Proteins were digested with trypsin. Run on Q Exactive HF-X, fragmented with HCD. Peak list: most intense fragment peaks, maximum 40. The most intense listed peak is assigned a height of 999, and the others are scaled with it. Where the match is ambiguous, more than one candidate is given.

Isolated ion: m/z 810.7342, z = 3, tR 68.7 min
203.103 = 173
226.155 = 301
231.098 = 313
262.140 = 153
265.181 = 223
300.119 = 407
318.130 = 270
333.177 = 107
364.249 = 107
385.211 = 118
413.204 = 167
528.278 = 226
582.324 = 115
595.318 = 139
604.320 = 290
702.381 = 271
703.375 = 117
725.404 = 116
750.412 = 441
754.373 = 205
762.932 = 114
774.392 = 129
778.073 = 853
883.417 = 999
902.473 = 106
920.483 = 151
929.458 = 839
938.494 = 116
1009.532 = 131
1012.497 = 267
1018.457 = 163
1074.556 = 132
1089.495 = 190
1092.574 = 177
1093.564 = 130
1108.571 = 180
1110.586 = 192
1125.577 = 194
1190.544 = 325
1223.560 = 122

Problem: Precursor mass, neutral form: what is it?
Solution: That works out to 2429.181 Da: (m/z − 1.00728) × 3.

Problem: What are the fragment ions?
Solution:
262.140 → y2
333.177 → y3
929.458 → y8
1223.560 → y10
774.392 → y13++
528.278 → b4
754.373 → b6
883.417 → b7
1108.571 → b9
604.320 → b10++
1012.497 → y9-H3PO4
1125.577 → y10-H3PO4
725.404 → y13-H3PO4++
595.318 → b10-H2O++
702.381 → b12-H3PO4++
1093.564 → b19-H3PO4++
778.073 → prec-H3PO4+++
226.155 → int(PK)

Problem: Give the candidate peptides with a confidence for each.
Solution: RLEEPEEPKVLT[Phospho]PEEQLADK, 99%

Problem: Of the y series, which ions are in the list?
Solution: y2, y3, y8, y10 and y13.

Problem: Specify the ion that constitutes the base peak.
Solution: The peak at m/z 883.417 is assigned to b7, which represents the first 7 residues (RLEEPEE), charge 1+.

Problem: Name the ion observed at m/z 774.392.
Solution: m/z 774.392 corresponds to y13++, i.e. the last 13 residues (PKVLTPEEQLADK), charge 2+.

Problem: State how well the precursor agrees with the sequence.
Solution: Theoretical m/z 810.7315; mass error +3.3 ppm.